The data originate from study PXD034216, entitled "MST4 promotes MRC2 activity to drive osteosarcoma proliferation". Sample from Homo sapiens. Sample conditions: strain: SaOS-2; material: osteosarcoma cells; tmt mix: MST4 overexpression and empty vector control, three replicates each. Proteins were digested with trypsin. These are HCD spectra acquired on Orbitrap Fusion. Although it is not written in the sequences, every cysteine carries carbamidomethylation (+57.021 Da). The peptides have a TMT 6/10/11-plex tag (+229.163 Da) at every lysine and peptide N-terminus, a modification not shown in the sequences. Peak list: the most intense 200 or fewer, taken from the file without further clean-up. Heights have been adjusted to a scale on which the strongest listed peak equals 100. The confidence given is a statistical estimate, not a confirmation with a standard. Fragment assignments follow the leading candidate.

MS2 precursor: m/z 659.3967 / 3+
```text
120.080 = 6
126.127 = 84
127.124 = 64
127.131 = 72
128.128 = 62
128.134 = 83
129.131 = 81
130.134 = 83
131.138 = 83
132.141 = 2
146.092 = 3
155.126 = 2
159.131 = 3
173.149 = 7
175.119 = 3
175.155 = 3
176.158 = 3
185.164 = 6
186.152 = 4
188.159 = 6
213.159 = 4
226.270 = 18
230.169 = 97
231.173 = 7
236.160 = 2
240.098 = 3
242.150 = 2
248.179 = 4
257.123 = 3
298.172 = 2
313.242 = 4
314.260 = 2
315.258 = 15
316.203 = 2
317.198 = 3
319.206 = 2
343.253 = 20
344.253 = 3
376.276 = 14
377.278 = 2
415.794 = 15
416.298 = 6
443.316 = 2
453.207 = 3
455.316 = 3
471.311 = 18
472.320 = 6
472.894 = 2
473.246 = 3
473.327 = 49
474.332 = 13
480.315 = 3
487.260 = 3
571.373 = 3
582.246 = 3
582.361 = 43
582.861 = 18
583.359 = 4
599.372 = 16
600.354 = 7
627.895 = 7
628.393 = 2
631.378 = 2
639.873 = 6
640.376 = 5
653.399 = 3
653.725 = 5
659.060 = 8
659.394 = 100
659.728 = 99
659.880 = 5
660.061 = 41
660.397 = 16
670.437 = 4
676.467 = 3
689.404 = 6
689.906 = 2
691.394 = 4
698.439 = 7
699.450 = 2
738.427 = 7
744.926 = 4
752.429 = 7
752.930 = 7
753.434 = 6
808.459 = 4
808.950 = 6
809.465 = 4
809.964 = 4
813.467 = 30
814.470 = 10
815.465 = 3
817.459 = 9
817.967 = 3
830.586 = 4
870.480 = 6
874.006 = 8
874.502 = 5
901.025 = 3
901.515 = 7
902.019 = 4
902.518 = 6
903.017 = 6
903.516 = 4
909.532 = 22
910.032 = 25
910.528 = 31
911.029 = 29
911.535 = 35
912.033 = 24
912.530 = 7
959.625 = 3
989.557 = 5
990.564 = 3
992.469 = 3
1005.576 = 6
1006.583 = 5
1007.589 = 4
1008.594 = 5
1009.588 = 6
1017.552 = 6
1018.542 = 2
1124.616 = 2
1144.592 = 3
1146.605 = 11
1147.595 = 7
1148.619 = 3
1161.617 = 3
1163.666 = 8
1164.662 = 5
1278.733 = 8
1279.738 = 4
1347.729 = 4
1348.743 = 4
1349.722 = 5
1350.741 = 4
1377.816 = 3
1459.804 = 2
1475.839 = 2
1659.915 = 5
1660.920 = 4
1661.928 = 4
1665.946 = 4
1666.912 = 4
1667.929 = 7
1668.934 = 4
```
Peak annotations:
120.080	Imm-F
126.127	reporter
127.124	reporter
127.131	reporter
128.128	reporter
128.134	reporter
129.131	reporter
130.134	reporter
131.138	reporter
132.141	reporter+i
230.169	tag ion
231.173	tag ion+i
257.123	int(QQ)
315.258	a1
343.253	b1
376.276	y1
377.278	y1+i
415.794	y3^2
416.298	y3^2+i
443.316	a2
455.316	y2-H2O
471.311	b2
473.327	y2
474.332	y2+i
480.315	y4^2
571.373	a3
582.361	y6^2
582.861	y6^2+i
583.359	y6^2+2i
599.372	b3
639.873	y7^2
640.376	y7^2+i
653.399	precursor-H2O^3
653.725	precursor-NH3^3
659.394	precursor^3
659.728	precursor^3+i
660.061	precursor^3+2i
660.397	precursor^3+3i
670.437	a4
689.404	y8^2
689.906	y8^2+i
691.394	int(GFEK)
698.439	b4
744.926	y9-NH3^2
752.429	b9^2
752.930	b9^2+i
753.434	b9^2+2i
808.459	y10-H2O^2
808.950	y10-NH3^2
813.467	b5
814.470	b5+i
817.459	y10^2
817.967	y10^2+i
830.586	y3
870.480	b6
959.625	y4
989.557	a7
990.564	a7+i
1017.552	b7
1146.605	b8
1278.733	y7
1279.738	y7+i
1377.816	y8
Interpretation: LQQVDGFEKPK
Estimated confidence: near certain, 99%
Other contenders: none
Mods: only the fixed ones | Chemical formula: C82[13C]12H153N18[15N]3O24 | Monoisotopic mass: 1975.1711 Da | Explained intensity: 74% | Organism: Homo sapiens | Residues whose order the peaks leave open: none